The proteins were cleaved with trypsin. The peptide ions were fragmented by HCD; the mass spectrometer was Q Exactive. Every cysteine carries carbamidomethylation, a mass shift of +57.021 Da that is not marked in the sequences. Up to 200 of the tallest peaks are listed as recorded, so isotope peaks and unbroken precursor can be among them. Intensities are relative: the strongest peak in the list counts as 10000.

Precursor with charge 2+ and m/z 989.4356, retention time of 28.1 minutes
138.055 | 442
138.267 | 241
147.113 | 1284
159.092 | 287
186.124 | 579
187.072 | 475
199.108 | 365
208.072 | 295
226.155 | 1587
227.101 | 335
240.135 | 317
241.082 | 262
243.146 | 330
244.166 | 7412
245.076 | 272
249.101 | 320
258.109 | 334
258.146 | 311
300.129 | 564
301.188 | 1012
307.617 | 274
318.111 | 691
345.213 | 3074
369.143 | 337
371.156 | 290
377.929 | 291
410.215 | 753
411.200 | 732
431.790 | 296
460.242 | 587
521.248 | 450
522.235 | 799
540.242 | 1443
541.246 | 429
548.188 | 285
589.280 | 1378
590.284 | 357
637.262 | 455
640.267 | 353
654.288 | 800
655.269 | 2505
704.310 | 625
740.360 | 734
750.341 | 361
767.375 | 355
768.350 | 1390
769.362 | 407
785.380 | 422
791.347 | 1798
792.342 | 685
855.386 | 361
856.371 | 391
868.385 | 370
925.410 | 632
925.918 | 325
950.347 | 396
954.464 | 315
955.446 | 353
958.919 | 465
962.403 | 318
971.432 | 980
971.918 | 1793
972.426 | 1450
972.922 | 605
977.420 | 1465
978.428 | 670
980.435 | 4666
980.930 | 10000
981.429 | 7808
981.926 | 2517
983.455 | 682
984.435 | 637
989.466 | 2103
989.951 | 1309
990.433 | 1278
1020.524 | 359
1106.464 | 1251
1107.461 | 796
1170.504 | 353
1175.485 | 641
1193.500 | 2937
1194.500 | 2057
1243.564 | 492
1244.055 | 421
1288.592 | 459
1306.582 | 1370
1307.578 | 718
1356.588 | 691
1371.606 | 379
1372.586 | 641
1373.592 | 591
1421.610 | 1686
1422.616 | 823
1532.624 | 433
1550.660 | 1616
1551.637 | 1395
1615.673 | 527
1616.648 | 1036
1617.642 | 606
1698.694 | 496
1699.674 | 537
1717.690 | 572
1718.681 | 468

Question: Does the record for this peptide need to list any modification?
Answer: No, none.

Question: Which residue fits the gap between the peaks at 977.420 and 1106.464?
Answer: It works out to 129.044, which fits glutamate (E) (residue mass 129.043).

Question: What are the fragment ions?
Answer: 147.113: y1; 159.092: imm W; 186.124: GK internal; 199.108: TP internal; 226.155: y2-H2O; 240.135: KE-H2O internal; 243.146: GGK internal; 244.166: y2; 245.076: ED internal; 258.146: KE internal; 300.129: b4; 345.213: y3; 410.215: b5-H2O; 411.200: b5-NH3; 460.242: y4; 540.242: b6-NH3; 541.246: b6-NH3 iso1; 589.280: y5; 590.284: y5 iso1; 654.288: b7-H2O; 655.269: b7-NH3; 704.310: y6; 767.375: b8-H2O; 768.350: b8-NH3; 785.380: b8; 791.347: y7; 855.386: b9-NH3; 868.385: y15++; 925.410: y17++; 925.918: y17++ iso1; 977.420: y8; 978.428: y8 iso1; 980.435: prec-H2O++; 980.930: prec-NH3++; 981.429: prec-NH3++ iso1; 981.926: prec-NH3++ iso2; 983.455: b10-H2O; 984.435: b10-NH3; 1106.464: y9; 1107.461: y9 iso1; 1170.504: b11-NH3; 1175.485: y10-H2O; 1193.500: y10; 1194.500: y10 iso1; 1306.582: y11; 1307.578: y11 iso1; 1421.610: y12; 1422.616: y12 iso1; 1532.624: y13-H2O; 1550.660: y13; 1616.648: b15-NH3; 1617.642: b15-NH3 iso1; 1717.690: b16-NH3; 1718.681: b16-NH3 iso1

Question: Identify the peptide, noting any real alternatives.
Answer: QGGGKEDISEWSDEDTPK
Certainty: 99%

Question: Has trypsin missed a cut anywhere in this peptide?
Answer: 1 found, after K5.

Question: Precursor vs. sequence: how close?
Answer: Since the calculated m/z is 989.4372, the error works out to -1.7 ppm.

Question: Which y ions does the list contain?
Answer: y1, y2, y3, y4, y5, y6, y7, y8, y9, y10, y11, y12, y13, y15 and y17.

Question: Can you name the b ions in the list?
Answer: b4 and b8.